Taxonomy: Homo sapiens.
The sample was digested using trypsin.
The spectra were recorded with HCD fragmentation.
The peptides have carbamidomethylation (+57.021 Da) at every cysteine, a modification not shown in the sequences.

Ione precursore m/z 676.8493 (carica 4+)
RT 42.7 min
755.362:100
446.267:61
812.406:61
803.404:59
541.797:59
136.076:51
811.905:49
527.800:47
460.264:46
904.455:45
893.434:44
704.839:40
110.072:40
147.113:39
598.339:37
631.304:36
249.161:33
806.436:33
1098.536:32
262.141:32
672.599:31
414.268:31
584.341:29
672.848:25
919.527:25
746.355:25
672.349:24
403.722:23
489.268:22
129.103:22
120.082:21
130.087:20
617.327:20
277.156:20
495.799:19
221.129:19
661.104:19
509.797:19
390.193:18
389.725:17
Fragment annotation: y1 +K = 147.113 | y2 +D = 262.141 | y4 +VQ = 489.268 | y5 +Q = 617.327 | y6 +W = 803.404 | y7 +T = 904.455 | y9 +GH = 1098.536 | y10++ +Y = 631.304 | y11++ +F = 704.839 | y12++ +T = 755.362 | y13++ +L = 811.905 | y14++ +Y = 893.434 | b7 = 806.436 | b7++ = 403.722 | b8 +L = 919.527 | b8++ = 460.264 | b9++ +Y = 541.797 | b10++ +L = 598.339 | y1-H2O = 129.103 | y1-NH3 = 130.087 | y12-H2O++ = 746.355 | b5-H2O = 584.341 | precursor-H2O++++ = 672.349 | precursor-NH3++++ = 672.599 | int(LY-CO) = 249.161 | int(LY) = 277.156 | H immonium = 110.072 | F immonium = 120.082 | Y immonium = 136.076 | precursor-NH3++++ isotope = 672.848 | y13++ isotope = 812.406
ID: LGKRM[Oxidation]GFLYLTFYGHTWQVQDK
Estimated probability: 99%
Modified residues: oxidation on M5
Theoretical neutral mass: 2703.3632 Da
Protein match: Gamma-butyrobetaine dioxygenase (BBOX1, O75936)
Location: 165-186
Taxon: Homo sapiens
Measured neutral mass: 2703.368 Da